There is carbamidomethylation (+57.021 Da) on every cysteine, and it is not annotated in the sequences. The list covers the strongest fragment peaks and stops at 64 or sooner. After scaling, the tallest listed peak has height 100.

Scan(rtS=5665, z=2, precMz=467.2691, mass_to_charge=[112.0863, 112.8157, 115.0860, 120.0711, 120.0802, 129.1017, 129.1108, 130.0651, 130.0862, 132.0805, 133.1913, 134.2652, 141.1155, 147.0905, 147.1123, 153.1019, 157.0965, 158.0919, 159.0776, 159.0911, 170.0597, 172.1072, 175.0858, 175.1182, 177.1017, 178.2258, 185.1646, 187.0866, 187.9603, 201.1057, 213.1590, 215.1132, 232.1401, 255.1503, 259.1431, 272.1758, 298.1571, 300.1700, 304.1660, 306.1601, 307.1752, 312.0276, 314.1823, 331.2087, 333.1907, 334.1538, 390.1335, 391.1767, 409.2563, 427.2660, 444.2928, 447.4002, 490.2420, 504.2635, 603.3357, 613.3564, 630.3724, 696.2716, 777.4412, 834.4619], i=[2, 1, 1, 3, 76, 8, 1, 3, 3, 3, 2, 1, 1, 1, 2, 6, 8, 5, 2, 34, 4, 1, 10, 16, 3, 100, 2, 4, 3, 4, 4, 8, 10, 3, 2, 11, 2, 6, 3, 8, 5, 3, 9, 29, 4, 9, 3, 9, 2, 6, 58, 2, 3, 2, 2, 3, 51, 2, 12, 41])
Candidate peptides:
1. VGFWIVGR - 99%
Theoretical neutral mass: 932.5232 Da
Precursor mass error: +0.5 ppm
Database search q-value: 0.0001
Measured neutral mass: 932.524 Da
Peak annotations:
mz,ion
175.1182,y1
232.1401,y2
331.2087,y3
444.2928,y4
630.3724,y5
777.4412,y6
834.4619,y7
157.0965,b2
304.1660,b3
490.2420,b4
158.0919,y1-NH3
215.1132,y2-NH3
314.1823,y3-NH3
427.2660,y4-NH3
307.1752,y5-NH3++
129.1017,a2
185.1646,IV-CO internal
213.1590,IV internal
272.1758,WI-CO internal
300.1700,WI internal
306.1601,FW-CO internal
334.1538,FW internal
391.1767,GFW internal
504.2635,GFWI internal
112.0863,Imm-R-NH3
120.0802,Imm-F
159.0911,Imm-W

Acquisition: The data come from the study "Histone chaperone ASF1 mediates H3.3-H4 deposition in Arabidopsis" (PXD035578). Species of origin: Arabidopsis thaliana. The study asks whether the Arabidopsis histone chaperone ASF1 works with the HIRA (H3.3) or CAF-1 (H3.1) deposition pathway. Immunoprecipitation-mass spectrometry of tagged ASF1A and ASF1B from inflorescences identified interacting proteins, alongside genetic, chromatin and transcriptomic analyses of asf1 mutants. Co-immunoprecipitation of epitope-tagged ASF1 from young inflorescences; urea digestion with Lys-C and trypsin; C18 desalting; 140 min nano-LC gradient on an in-house ReproSil C18 column; Orbitrap Fusion/Lumos MS/MS. The sample: strain: Col-0; method: IP-MS, 140 min gradient, Orbitrap. Proteins were subjected to digestion with trypsin. Dissociation method: HCD.